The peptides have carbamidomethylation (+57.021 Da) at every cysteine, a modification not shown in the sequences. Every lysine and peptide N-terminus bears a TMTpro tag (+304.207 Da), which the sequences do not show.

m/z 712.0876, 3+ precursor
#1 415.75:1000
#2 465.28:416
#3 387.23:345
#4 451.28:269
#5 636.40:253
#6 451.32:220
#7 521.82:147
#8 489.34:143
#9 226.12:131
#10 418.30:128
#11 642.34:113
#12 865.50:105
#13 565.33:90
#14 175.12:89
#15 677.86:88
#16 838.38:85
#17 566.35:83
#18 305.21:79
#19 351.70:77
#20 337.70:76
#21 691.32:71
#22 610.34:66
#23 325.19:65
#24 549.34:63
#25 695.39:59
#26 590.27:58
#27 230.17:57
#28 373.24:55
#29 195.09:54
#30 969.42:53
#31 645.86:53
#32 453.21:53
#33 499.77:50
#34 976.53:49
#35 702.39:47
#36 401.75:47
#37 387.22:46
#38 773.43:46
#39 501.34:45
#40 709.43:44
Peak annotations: y1 (451.32), y2 (566.35), y3 (695.39), y5 (865.50), b1 (418.30), b2 (489.34), b3 (636.40), b4++ (387.23), b5++ (415.75), b6++ (465.28), b7++ (521.82), y6-NH3 (976.53), internal HG (195.09), intact tag (305.21)
Likeliest peptide: LAFHGVLVQGLEDK (99%)
PTMs: only the fixed ones; Formula: C86[13C]14H162N20[15N]4O26; Precursor mass error: -1.6 ppm; Bonds covered: 11 of 13; Protein's organism: Rattus norvegicus; Neutral mass: 2133.241 Da; Stretches of unproven order: V8-Q9, G10-L11

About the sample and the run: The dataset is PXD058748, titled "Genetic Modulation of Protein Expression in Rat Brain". The sample material stems from Rattus norvegicus. The peptides result from digestion with trypsin. Tandem mass spectra were obtained on Orbitrap Fusion by means of HCD fragmentation.